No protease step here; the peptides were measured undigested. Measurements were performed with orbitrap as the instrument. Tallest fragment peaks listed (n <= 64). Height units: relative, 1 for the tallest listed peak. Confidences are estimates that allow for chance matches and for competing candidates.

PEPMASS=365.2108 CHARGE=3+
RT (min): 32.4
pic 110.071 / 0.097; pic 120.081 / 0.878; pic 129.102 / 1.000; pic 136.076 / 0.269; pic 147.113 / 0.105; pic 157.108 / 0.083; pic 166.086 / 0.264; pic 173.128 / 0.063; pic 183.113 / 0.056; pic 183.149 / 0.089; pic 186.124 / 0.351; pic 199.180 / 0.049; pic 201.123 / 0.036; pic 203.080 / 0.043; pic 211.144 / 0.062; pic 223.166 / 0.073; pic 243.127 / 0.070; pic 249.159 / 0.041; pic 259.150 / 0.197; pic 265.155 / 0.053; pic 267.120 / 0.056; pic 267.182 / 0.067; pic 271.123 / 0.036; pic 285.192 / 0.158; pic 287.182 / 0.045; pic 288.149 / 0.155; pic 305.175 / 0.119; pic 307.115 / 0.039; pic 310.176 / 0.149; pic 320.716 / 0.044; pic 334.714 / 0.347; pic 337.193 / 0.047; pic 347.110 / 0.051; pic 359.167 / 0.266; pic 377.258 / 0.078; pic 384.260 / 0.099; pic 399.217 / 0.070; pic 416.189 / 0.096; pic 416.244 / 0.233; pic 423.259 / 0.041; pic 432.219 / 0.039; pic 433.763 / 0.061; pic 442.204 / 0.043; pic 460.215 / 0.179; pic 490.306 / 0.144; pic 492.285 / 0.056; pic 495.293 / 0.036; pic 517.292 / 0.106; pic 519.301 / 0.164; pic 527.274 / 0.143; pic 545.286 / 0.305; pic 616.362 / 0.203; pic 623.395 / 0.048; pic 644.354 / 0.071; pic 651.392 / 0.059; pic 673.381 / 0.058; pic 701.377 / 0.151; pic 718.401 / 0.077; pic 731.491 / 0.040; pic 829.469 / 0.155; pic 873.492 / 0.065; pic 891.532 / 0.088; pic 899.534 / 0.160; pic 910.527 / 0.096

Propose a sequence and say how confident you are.
RMKEVGKVF (99%)

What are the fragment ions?
120.081 [F immonium], 166.086 [y1], 265.155 [y2], 271.123 [b2-17], 285.192 [int. VGK], 288.149 [b2], 384.260 [int. VGKV], 399.217 [b3-17], 416.244 [b3], 517.292 [a4], 527.274 [b4-18], 545.286 [b4], 616.362 [a5], 644.354 [b5], 673.381 [a6], 701.377 [b6], 829.469 [b7], 910.527 [b8-18]

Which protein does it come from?
Cytosolic purine 5'-nucleotidase (NT5C2, P49902), residues 238 to 246.